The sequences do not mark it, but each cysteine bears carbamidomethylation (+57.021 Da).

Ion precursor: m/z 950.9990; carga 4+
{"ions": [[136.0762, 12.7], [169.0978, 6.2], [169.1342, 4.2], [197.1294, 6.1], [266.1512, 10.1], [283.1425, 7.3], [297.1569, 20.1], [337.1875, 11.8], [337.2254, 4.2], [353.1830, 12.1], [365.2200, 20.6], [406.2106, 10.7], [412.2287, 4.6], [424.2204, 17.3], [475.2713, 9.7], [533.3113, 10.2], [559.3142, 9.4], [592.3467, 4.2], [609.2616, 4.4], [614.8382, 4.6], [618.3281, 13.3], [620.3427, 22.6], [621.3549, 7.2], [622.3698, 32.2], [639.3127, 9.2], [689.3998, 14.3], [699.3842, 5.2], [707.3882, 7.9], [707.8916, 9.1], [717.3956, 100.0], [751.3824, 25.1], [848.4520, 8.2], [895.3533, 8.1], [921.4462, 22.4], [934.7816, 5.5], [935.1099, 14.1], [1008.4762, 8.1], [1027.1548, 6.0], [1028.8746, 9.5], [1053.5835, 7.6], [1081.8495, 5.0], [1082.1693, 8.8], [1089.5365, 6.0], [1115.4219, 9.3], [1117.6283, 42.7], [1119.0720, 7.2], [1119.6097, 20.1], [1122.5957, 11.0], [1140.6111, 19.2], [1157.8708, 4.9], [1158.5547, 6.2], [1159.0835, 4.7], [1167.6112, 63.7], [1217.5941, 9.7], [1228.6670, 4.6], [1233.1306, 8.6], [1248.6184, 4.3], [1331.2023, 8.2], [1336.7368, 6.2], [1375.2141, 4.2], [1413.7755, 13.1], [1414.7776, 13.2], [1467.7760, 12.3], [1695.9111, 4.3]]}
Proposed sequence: PSPAPPAVPPAASPVMPPQTQSPGQPAQPAPMVPLHQK, 0.90
Mods: none
Chemical formula: C171H270N46O48S2
Calculated monoisotopic mass: 3799.9542 Da
Error: +3.3 ppm
Share of listed intensity explained: 72%
Cleavages seen: 14 of 37
From protein: SWI/SNF-related matrix-associated actin-dependent regulator of chromatin subfamily A member 4 (SMARCA4, P51532)
Fragment matches:
- 412.2287: y_3
- 622.3698: y_5
- 475.2713: y_8^2+
- 1117.6283: y_10
- 559.3142: y_10^2+
- 1413.7755: y_13
- 707.3882: y_13^2+
- 1695.9111: y_16
- 848.4520: y_16^2+
- 1119.0720: y_21^2+
- 1167.6112: y_22^2+
- 1233.1306: y_23^2+
- 1331.2023: y_25^2+
- 1028.8746: y_30^3+
- 353.1830: b_4
- 618.3281: b_7
- 717.3956: b_8
- 1053.5835: b_12
- 1140.6111: b_13
- 1336.7368: b_15
- 1467.7760: b_16
- 1228.6670: y_11-NH3
- 614.8382: y_11-NH3^2+
- 1159.0835: y_22-NH3^2+
- 699.3842: b_8-H2O
- 1122.5957: b_13-H2O
- 689.3998: a_8
- 169.0978: internal PA
- 169.1342: internal VP-CO
- 197.1294: internal VP
- 266.1512: internal PAP
- 283.1425: internal PGQ
- 297.1569: internal QPA
- 337.1875: internal APPA
- 365.2200: internal PPAV
- 424.2204: internal PPQT
- 533.3113: internal PAPPAV
- 639.3127: internal PPQTQS
- 707.8916: y_13^2+ isotope
- 1414.7776: y_13 isotope

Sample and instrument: Organism of origin: Homo sapiens. Protease for the digest: trypsin. How were the ions fragmented? By HCD.